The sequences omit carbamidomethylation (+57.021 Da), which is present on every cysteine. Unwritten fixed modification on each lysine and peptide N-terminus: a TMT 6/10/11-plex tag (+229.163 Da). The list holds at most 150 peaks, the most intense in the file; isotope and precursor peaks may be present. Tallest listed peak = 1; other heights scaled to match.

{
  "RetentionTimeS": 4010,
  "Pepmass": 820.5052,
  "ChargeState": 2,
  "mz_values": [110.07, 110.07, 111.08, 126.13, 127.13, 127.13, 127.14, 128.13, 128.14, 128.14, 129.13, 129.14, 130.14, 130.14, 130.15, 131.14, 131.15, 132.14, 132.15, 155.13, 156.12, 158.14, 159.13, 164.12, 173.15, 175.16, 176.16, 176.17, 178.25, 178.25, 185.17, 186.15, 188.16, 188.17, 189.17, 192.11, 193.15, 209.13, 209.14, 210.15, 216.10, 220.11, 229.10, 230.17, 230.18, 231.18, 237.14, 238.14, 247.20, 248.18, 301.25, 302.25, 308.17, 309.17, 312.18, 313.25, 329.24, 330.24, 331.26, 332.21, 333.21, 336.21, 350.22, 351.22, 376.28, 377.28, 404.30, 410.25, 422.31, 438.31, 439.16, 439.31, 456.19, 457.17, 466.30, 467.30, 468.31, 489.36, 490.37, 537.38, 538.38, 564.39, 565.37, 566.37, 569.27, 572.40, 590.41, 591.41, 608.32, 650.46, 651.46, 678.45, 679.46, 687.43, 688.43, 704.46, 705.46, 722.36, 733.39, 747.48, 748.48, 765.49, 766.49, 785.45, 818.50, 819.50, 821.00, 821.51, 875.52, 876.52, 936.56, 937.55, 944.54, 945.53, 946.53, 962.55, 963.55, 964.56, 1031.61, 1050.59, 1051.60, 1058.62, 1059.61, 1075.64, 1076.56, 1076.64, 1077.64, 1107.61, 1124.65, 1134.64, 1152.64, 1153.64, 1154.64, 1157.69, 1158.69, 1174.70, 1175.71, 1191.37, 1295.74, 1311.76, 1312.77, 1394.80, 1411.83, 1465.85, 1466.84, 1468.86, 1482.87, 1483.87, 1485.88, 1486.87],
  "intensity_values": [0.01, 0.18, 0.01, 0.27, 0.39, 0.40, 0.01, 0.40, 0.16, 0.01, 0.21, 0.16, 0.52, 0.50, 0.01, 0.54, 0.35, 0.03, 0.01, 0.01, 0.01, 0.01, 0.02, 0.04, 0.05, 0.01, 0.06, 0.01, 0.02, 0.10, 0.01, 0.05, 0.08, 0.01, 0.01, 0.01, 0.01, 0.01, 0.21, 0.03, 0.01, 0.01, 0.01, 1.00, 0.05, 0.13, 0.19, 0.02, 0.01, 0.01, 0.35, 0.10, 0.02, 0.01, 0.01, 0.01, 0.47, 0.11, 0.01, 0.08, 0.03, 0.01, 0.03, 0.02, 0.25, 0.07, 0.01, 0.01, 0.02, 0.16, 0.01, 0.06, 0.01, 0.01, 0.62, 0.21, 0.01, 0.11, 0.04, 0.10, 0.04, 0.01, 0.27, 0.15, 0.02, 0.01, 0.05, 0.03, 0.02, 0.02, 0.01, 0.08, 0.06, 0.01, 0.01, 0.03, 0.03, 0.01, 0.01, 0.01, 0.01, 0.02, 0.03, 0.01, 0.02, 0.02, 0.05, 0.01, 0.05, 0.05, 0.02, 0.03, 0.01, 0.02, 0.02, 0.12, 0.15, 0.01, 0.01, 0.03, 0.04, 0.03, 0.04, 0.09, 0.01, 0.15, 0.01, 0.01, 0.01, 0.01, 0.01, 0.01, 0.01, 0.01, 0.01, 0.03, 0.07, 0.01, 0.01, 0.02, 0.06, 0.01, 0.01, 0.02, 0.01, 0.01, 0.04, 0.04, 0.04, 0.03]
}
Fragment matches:
376.28 y1 +K
489.36 y2 +L
590.41 y3 +T
704.46 y4 +N
818.50 y5 +N
875.52 y6 +G
962.55 y7 +S
1075.64 y8 +I
1174.70 y9 +V
1311.76 y10 +H
329.24 b1 +V
466.30 b2 +H
565.37 b3 +V
678.45 b4 +I
765.49 b5 +S
936.56 b7 +GN
1050.59 b8 +N
572.40 y3-H2O
687.43 y4-NH3
944.54 y7-H2O
945.53 y7-NH3
1058.62 y8-NH3
1157.69 y9-NH3
747.48 b5-H2O
301.25 a1
438.31 a2
537.38 a3
650.46 a4
209.14 internal HV-CO
216.10 internal NT
229.10 internal NN
237.14 internal HV
350.22 internal HVI
110.07 Imm-H
230.17 tag ion
126.13 tag reporter
127.13 tag reporter
127.13 tag reporter
127.14 tag reporter
128.13 tag reporter
128.14 tag reporter
128.14 tag reporter
129.13 tag reporter
129.14 tag reporter
130.14 tag reporter
130.14 tag reporter
130.15 tag reporter
131.14 tag reporter
131.15 tag reporter
111.08 Imm-H iso1
132.14 tag reporter iso1
132.15 tag reporter iso1
210.15 internal HV-CO iso1
231.18 tag ion iso1
238.14 internal HV iso1
302.25 a1 iso1
330.24 b1 iso1
351.22 internal HVI iso1
377.28 y1 iso1
439.31 a2 iso1
467.30 b2 iso1
468.31 b2 iso2
490.37 y2 iso1
538.38 a3 iso1
566.37 b3 iso1
591.41 y3 iso1
679.46 b4 iso1
705.46 y4 iso1
819.50 y5 iso1
876.52 y6 iso1
946.53 y7-NH3 iso1
1059.61 y8-NH3 iso1
1158.69 y9-NH3 iso1
First choice: VHVISGNNTLK
Assignment confidence: 0.99
Modified residues: only the fixed ones; Calculated monoisotopic mass: 1638.9823 Da; Share of listed intensity explained: 84%; Backbone bonds with an ion: 10 of 10; Source protein: AAA ATPase (Dhaf_0648, B8FVS7); Neutral mass: 1638.996 Da; Order taken from the database: none

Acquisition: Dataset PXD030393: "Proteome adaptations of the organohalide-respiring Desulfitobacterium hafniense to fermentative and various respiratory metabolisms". This sample is of Desulfitobacterium hafniense DCB-2 origin. The sample: strain: DCB-2; material: cells; extract: OFF-Gel peptide fraction; fraction: 12. Peptides were produced with trypsin as the protease. Mass spectrometer: Orbitrap Fusion Lumos. Fragmentation method: HCD.